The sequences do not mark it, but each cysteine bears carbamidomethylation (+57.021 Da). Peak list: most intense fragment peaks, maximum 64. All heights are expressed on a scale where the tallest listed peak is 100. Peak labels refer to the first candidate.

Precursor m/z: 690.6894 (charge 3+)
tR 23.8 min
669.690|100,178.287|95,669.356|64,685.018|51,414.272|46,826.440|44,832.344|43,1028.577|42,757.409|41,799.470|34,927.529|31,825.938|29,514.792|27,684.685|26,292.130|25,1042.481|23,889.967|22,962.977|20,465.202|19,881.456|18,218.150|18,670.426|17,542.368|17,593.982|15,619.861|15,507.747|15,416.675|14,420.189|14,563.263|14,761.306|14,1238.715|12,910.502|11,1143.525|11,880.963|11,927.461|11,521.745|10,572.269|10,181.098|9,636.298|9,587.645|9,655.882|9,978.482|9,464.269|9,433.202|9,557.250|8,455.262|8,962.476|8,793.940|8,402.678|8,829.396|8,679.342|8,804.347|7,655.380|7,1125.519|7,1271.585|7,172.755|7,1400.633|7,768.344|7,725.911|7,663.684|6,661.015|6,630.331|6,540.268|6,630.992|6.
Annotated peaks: 669.690 = precursor-64^3+ isotope | 669.356 = precursor-64^3+ | 685.018 = precursor-17^3+ | 414.272 = y4 | 826.440 = y15^2+ isotope | 832.344 = b7 | 1028.577 = y9 | 757.409 = y14^2+ | 799.470 = y7 | 927.529 = y8 | 825.938 = y15^2+ | 514.792 = y9^2+ | 684.685 = precursor-18^3+ | 292.130 = b2 | 1042.481 = b9 | 889.967 = y16^2+ | 465.202 = b8^2+ | 881.456 = y16-17^2+ | 218.150 = y2 | 670.426 = y6 | 542.368 = y5 | 619.861 = y11^2+ | 416.675 = b7^2+ | 420.189 = b3 | 563.263 = b10-18^2+ | 761.306 = b6 | 1238.715 = y11 | 910.502 = y8-17 | 1143.525 = b10 | 880.963 = y16-18^2+ | 521.745 = b9^2+ | 572.269 = b10^2+ | 636.298 = b11^2+ | 655.882 = y12^2+ isotope | 978.482 = b9-64 | 464.269 = y8^2+ | 557.250 = b4 | 455.262 = y8-18^2+ | 962.476 = b17^2+ | 793.940 = y15-64^2+ | 804.347 = a7 | 655.380 = y12^2+ | 1125.519 = b10-18 | 1271.585 = b11 | 1400.633 = b12 | 768.344 = b7-64
Match: YQQHGM(+15.99)APLTQEQKPVAK (99%)
Elemental formula: C90H144N26O28S
Calculated mass: 2069.0364 Da
Error: +4.8 ppm
Intensity explained: 80%
Backbone bonds with an ion: 14 of 17
From protein: Cell division protein FtsZ (ftsZ, P0A9A8)
Observed mass: 2069.046 Da

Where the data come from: Sampled organism(s): Escherichia coli. Sample details: fraction: peptide SEC fraction 10. Digestion was done with trypsin. The instrument in this experiment was Orbitrap Fusion Lumos; ions were fragmented by HCD.